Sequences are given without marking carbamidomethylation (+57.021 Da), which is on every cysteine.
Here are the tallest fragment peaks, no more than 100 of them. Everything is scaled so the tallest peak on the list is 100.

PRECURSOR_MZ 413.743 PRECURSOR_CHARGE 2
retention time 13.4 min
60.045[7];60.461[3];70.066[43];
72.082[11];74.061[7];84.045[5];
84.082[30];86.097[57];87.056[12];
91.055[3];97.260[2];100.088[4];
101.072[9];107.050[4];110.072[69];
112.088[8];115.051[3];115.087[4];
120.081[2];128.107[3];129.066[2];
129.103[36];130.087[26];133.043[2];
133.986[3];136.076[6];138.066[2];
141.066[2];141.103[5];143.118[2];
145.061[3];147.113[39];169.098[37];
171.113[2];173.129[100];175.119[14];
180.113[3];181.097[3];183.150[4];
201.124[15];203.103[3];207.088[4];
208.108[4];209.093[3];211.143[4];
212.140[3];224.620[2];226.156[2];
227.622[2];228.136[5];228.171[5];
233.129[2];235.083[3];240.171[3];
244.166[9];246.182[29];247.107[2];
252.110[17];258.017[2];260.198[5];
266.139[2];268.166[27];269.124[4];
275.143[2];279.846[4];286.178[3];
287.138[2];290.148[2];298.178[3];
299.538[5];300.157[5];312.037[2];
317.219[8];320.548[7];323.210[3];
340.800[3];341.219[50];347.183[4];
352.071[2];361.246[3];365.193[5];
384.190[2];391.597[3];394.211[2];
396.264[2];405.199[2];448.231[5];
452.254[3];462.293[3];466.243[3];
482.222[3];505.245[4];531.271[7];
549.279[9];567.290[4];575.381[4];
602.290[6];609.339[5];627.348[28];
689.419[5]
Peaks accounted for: y1 +K 147.113; y2 +L 260.198; y3 +T 361.246; y4 +T 462.293; y5 +L 575.381; y6 +N 689.419; b2 +HN 252.110; b3 +L 365.193; b4 +T 466.243; b5 +T 567.290; y1-H2O 129.103; y1-NH3 130.087; b2-NH3 235.083; b3-H2O 347.183; b4-H2O 448.231; b4-H2O++ 224.620; b5-H2O 549.279; b5-H2O++ 275.143; imm(T) 74.061; imm(K-NH3) 84.082; imm(L/I) 86.097; imm(N) 87.056; imm(H) 110.072
Leading candidate: HNLTTLK
Probability correct: 99%
Alternative assignments: n/a
Mods: none | Chemical formula: C36H63N11O11 | Theoretical neutral mass: 825.4709 Da | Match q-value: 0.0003 | Precursor neutral mass: 825.471 Da | Residues the ladder does not order: none

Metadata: Proteins were subjected to digestion with trypsin. Spectra were acquired by HCD fragmentation.